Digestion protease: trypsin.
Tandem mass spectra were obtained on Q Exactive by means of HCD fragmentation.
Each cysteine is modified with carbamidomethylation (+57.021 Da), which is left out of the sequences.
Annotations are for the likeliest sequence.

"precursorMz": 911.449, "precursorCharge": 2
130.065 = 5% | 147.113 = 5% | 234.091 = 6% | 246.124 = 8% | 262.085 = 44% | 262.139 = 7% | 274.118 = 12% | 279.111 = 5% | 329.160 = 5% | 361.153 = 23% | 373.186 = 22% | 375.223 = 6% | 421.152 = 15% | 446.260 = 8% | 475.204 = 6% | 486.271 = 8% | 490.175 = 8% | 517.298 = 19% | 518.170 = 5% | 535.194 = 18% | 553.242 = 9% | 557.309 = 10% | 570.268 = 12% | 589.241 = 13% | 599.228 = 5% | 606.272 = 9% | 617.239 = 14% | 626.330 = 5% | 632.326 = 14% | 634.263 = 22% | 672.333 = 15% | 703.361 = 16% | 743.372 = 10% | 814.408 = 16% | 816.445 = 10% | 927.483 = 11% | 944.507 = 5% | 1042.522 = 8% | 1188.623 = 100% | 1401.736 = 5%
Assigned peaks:
147.11 → y1+ +K
262.14 → y2+ +D
375.22 → y3+ +L
446.26 → y4+ +A
517.30 → y5+ +A
632.33 → y6+ +D
703.36 → y7+ +A
816.45 → y8+ +L
944.51 → y9+ +Q
1188.62 → y11+ +PF
1401.74 → y13+ +NV
274.12 → b2+ +SW
421.15 → b3+ +M[Oxidation]
535.19 → b4+ +N
634.26 → b5+ +V
927.48 → y9-NH3+
518.17 → b4-NH3+
570.27 → b5-CH4SO+
617.24 → b5-NH3+
246.12 → a2+
606.27 → a5+
234.09 → M[Oxidation]N-CO internal
262.09 → M[Oxidation]N internal
361.15 → M[Oxidation]NV internal
373.19 → PFQ internal
486.27 → PFQL internal
557.31 → PFQLA internal
672.33 → PFQLAD internal
Plausible peptides:
- SWM[Oxidation]NVPFQLADAALDK | 0.99
PTMs: oxidation on M3 | Calculated monoisotopic mass: 1820.8767 Da | Share of listed intensity explained: 83%